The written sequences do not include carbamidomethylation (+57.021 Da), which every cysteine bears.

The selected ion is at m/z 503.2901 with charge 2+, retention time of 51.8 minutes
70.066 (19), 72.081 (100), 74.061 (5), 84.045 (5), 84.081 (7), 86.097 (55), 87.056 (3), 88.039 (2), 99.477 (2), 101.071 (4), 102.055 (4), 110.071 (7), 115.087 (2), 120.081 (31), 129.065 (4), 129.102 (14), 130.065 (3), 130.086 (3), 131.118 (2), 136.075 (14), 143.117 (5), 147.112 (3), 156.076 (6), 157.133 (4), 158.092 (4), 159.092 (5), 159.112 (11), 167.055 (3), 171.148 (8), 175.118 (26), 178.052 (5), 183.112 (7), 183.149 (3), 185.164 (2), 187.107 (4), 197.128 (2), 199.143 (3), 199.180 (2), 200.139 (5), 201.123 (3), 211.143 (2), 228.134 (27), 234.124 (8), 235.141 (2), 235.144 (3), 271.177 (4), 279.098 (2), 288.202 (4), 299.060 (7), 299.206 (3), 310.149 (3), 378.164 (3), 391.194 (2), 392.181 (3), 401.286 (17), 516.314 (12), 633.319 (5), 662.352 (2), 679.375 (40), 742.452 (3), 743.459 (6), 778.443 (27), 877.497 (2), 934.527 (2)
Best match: AGVVYDLLR (0.99)
Modifications: none; Molecular formula: C46H76N12O13; Backbone bonds with an ion: 8 of 8; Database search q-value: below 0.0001; Protein: Chloride channel protein (PHATRDRAFT_52412, B7G775); Protein positions: 516-524; Residues whose order the peaks leave open: none
Fragment ions: {"y1": 175.118, "y2": 288.202, "y3": 401.286, "y4": 516.314, "y5": 679.375, "y6": 778.443, "y8": 934.527, "b2": 129.065, "b3": 228.134, "y1-NH3": 158.092, "y2-NH3": 271.177, "y5-NH3": 662.352, "a2": 101.071, "a3": 200.139, "internal VV-CO": 171.148, "internal VV": 199.143, "internal YD": 279.098, "internal VYD": 378.164, "internal YDL": 392.181, "immonium V": 72.081, "immonium L/I": 86.097, "immonium D": 88.039, "immonium Y": 136.075}

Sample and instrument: The sample derives from Phaeodactylum tricornutum. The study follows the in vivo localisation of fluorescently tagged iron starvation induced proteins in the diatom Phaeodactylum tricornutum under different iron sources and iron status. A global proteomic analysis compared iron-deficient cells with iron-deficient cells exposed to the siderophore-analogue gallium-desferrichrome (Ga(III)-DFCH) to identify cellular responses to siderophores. Sample conditions: material: cells. The protease here was trypsin. Note that the instrument was Q Exactive Plus.